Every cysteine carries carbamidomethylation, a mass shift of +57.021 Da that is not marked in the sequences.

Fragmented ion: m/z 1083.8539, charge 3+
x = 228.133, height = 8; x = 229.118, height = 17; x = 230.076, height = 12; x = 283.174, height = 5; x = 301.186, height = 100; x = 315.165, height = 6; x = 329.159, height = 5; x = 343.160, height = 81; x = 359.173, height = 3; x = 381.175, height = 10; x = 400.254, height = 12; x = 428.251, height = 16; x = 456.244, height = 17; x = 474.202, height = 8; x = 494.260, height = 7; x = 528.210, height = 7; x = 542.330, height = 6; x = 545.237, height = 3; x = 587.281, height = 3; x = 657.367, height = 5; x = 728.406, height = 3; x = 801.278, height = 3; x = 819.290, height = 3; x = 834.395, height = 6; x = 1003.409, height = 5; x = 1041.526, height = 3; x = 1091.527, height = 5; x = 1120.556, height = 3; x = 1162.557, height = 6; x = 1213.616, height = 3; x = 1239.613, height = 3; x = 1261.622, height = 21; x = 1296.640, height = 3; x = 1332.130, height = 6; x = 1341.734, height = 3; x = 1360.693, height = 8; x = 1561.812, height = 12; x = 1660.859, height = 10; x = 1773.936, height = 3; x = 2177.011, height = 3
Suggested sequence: IDNLMADGTCQDAAIVGYKDSPSVWAAVPGK
Estimated confidence: 0.90
Modifications: only the fixed ones | Monoisotopic mass: 3248.5482 Da | Mass error: -2.6 ppm | Source protein: Profilin-1 (PFN1, P07737) | Location: 8-38 | Organism: Homo sapiens | Precursor neutral mass: 3248.540 Da | Order not fixed by the main ion series: I1-D2, D7-A14, G17-Y18, D20-V24, P29-K31
Peak labels:
301.186	y3
400.254	y4
542.330	y6
728.406	y7
1213.616	y12
1341.734	y13
1561.812	y15
1660.859	y16
1773.936	y17
1296.640	y25(2+)
1332.130	y26(2+)
229.118	b2
343.160	b3
456.244	b4
587.281	b5
283.174	y3-H2O
315.165	a3
428.251	a4
228.133	int. NL
230.076	int. DN
329.159	int. WAA
359.173	int. NLM
474.202	int. DNLM

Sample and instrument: The sample comes from Homo sapiens. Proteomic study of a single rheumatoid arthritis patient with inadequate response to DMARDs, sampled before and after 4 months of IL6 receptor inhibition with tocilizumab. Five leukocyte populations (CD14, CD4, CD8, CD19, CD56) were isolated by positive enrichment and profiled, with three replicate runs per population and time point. The sample: clinical group: rheumatoid arthritis; material: CD19+ B cells; treatment: tocilizumab; time: 4 months; method: LC-MS/MS Q Exactive. Which fragmentation method? HCD.